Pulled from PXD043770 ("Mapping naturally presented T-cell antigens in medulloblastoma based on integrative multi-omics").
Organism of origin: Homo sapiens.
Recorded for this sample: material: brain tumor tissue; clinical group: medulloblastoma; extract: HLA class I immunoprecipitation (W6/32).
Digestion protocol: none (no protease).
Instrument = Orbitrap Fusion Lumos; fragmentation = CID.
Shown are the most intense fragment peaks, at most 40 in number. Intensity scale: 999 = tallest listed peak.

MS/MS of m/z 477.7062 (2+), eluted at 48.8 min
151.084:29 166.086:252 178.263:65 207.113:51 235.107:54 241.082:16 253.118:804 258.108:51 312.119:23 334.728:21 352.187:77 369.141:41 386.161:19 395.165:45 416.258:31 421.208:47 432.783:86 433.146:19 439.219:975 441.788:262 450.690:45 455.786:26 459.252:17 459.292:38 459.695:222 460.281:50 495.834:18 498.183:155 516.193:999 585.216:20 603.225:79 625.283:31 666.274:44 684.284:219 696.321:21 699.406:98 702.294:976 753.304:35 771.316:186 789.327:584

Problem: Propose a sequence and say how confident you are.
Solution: EEAGESVSF (high, 99%)

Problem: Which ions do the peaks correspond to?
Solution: 166.086: y1 | 235.107: y2-H2O | 241.082: b2-H2O | 253.118: y2 | 258.108: int. EAG | 312.119: b3-H2O | 352.187: y3 | 369.141: b4-H2O | 421.208: y4-H2O | 439.219: y4 | 498.183: b5-H2O | 516.193: b5 | 585.216: b6-H2O | 603.225: b6 | 625.283: y6 | 684.284: b7-H2O | 696.321: y7 | 702.294: b7 | 771.316: b8-H2O | 789.327: b8

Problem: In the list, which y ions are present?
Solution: y1, y2, y3, y4, y6 and y7.

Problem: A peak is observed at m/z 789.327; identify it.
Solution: The m/z 789.327 peak is b8, meaning the first 8 residues (EEAGESVS), charge 1+.

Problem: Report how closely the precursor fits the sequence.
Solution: Error in ppm: 0.0 (calculated m/z 477.7062).

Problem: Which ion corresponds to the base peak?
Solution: It is b5 at m/z 516.193: the first 5 residues (EEAGE), charge 1+.